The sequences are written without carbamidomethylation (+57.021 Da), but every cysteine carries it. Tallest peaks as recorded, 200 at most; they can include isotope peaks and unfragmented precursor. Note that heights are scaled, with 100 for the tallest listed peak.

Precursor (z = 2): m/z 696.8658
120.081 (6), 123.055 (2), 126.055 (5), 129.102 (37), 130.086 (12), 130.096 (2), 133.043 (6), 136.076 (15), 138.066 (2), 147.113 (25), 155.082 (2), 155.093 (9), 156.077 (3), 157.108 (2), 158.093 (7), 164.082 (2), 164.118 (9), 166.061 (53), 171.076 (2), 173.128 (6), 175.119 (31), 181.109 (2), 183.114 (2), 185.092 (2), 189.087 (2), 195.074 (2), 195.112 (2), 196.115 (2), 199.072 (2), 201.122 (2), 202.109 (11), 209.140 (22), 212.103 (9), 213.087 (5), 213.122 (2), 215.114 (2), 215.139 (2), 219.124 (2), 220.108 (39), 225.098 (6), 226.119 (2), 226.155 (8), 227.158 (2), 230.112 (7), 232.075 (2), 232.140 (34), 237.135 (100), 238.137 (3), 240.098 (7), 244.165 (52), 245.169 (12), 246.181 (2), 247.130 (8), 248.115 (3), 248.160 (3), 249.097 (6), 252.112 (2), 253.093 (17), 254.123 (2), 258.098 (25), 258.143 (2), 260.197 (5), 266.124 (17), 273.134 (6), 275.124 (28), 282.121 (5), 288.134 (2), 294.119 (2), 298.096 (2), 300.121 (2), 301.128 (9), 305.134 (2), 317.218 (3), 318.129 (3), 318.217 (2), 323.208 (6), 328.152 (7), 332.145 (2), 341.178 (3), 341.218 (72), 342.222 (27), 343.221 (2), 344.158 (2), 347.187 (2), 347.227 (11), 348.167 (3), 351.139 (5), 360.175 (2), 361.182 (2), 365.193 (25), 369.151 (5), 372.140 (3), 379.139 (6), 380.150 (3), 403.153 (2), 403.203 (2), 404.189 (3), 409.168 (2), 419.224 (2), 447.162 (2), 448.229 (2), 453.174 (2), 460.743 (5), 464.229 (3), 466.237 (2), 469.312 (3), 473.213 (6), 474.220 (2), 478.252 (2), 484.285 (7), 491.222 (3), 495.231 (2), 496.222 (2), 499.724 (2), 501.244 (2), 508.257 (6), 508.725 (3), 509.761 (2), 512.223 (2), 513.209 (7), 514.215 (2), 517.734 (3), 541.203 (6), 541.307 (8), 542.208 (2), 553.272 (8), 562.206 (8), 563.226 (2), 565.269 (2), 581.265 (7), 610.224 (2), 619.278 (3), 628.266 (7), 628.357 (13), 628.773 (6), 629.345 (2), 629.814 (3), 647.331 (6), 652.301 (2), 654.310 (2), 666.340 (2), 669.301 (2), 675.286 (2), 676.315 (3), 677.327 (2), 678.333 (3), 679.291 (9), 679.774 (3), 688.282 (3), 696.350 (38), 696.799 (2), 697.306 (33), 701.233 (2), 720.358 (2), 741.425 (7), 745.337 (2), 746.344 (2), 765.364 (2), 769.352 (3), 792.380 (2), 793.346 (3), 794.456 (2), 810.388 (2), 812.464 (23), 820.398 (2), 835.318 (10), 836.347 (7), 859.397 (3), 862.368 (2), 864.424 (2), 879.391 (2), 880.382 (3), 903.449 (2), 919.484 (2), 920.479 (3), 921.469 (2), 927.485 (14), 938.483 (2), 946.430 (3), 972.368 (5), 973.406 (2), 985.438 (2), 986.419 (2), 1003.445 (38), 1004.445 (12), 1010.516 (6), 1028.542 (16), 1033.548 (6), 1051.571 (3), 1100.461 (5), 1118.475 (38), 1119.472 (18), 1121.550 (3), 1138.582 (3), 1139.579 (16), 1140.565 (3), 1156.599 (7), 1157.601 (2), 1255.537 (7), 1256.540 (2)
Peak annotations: 147.113: y1 | 260.197: y2 | 347.227: y3 | 484.285: y4 | 541.307: y5 | 741.425: y7 | 812.464: y8 | 927.485: y9 | 1028.542: y10 | 1156.599: y11 | 647.331: y12(2+) | 237.135: b2 | 365.193: b3 | 466.237: b4 | 581.265: b5 | 652.301: b6 | 129.102: y1-18 | 130.086: y1-17 | 794.456: y8-18 | 1010.516: y10-18 | 1138.582: y11-18 | 1139.579: y11-17 | 219.124: b2-18 | 347.187: b3-18 | 348.167: b3-17 | 448.229: b4-18 | 209.140: a2 | 553.272: a5 | 258.143: int(ISG) | 282.121: int(SGH) | 369.151: int(SGHS) | 238.137: b2 13C | 1157.601: y11 13C
Possible sequences:
1. VHQTN(deam)AISGHSLK - 0.99
Modifications: deamidation on N5 | Chemical formula: C59H97N19O20 | Precursor mass error: +0.9 ppm | Explained intensity: 26% | Bonds covered: 11 of 12 | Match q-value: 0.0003 | Precursor neutral mass: 1391.717 Da | Order not shown by the fragments: I7-S8

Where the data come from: The digesting enzyme was trypsin. The measurements were made on Q Exactive.